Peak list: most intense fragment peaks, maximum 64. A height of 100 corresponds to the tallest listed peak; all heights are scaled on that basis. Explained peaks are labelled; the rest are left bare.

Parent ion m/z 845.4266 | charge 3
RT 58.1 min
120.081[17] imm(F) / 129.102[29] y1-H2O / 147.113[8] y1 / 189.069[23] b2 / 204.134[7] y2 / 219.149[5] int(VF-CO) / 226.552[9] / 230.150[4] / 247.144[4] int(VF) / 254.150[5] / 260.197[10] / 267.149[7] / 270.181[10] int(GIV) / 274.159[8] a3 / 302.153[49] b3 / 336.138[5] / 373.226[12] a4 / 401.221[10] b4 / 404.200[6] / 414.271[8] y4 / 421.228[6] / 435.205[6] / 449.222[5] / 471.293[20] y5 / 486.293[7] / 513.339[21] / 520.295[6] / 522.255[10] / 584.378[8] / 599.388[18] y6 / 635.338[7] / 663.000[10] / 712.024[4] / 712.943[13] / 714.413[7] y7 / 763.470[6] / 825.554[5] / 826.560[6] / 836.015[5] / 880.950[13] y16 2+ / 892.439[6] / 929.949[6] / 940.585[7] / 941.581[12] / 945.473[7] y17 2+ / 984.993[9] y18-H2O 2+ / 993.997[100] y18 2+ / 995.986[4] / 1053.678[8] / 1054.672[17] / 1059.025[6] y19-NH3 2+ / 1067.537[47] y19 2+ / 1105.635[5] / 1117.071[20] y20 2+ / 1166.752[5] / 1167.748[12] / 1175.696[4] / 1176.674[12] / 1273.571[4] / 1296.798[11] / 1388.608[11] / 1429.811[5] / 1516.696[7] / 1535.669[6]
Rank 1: MGIVFPEGGYREEQQVDKGPIGK (uncertain); else MGIVFPEGGYREEQQVDKGPLGK (uncertain)
These differ only by I and L, which have the same mass.

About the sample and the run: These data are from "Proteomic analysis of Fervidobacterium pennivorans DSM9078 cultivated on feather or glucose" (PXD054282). This one is from Fervidobacterium pennivorans DSM 9078. Sample details: strain: DSM 9078; genome: CP003260. Protease: trypsin. Instrument = Orbitrap Exploris 480.